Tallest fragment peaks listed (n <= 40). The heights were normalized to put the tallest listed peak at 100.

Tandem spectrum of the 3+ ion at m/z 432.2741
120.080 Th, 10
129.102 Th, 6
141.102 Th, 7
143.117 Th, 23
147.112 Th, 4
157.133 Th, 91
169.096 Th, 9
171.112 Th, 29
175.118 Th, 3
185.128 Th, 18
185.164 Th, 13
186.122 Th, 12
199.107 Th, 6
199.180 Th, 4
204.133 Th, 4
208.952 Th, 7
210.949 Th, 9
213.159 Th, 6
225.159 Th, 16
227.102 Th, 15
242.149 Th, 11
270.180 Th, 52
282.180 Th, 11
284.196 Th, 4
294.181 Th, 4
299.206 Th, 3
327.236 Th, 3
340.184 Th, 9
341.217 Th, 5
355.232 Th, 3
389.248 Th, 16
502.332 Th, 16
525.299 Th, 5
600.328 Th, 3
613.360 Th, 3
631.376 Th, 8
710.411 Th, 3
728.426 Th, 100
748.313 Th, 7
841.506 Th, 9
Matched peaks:
147.112 → y1
204.133 → y2
389.248 → y3
502.332 → y4
631.376 → y5
728.426 → y6
841.506 → y7
185.128 → b2
242.149 → b3
355.232 → b4
129.102 → y1-18
186.122 → y2-18
613.360 → y5-18
710.411 → y6-18
157.133 → a2
327.236 → a4
143.117 → internal-IG-28
171.112 → internal-IG
185.164 → internal-LV-28
199.107 → internal-PE-28
213.159 → internal-LV
227.102 → internal-PE
270.180 → internal-GLV
284.196 → internal-IGL
299.206 → internal-LK[+57.0215]
340.184 → internal-IPE
525.299 → internal-PELK[+57.0215]
Match: AIGLVIPELK[+57.0215]GK
Assignment confidence: 0.90
Lower-ranked matches: none found
Chemical formula: C60H107N15O16
Monoisotopic mass: 1293.8020 Da
Mass error: -1.2 ppm
Share of listed intensity explained: 83%
Bonds covered: 10 of 11
Order not fixed by the main ion series: A1-I2

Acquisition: The proteins underwent trypsin digestion. The instrument was Q Exactive. The software merged each recognised isotope cluster into one peak at charge 1.